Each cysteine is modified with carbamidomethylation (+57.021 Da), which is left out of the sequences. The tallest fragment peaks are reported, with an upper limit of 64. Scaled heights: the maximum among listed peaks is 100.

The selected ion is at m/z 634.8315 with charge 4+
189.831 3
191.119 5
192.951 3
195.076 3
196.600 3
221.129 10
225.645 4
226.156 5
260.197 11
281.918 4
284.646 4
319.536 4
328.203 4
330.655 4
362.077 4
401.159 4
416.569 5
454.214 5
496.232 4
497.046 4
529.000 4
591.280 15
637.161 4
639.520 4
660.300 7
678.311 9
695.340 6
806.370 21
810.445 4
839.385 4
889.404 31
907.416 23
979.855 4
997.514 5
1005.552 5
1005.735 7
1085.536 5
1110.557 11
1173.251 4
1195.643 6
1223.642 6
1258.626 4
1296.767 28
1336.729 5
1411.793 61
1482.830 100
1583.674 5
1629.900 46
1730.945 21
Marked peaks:
ion	m/z
y2 +IK	260.197
y11	1296.767
y12 +D	1411.793
y13 +A	1482.830
y14 +F	1629.900
y15 +T	1730.945
b2 +KP	226.156
b5 +DYS	591.280
b6 +S	678.311
b7 +Q	806.370
b8 +T	907.416
b8(2+)	454.214
b6-H2O	660.300
b6-H2O(2+)	330.655
b8-H2O	889.404
Candidate sequences:
#1 KPDYSSQTFADSLRPINENIIK (90%)
Modifications: none; Molecular formula: C112H178N30O37; Precursor error: -0.0 ppm; Intensity explained: 71%; Observed mass: 2535.297 Da

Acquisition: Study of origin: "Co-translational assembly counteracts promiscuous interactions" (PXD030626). Source organism: Saccharomyces cerevisiae. Strep-Tactin affinity pull-down eluates reduced (TCEP), alkylated (IAA), S-trap tryptic digestion, OASIS desalting; nano-LC C18 (50 cm) 90 min gradient, data-dependent HCD on Orbitrap Fusion Lumos. Experimental condition: material: affinity pull-down eluate. Enzyme used for proteolysis: trypsin. For these measurements the instrument was Orbitrap Fusion Lumos. Where isotope peaks gave a fragment's charge, it was converted to its singly charged m/z.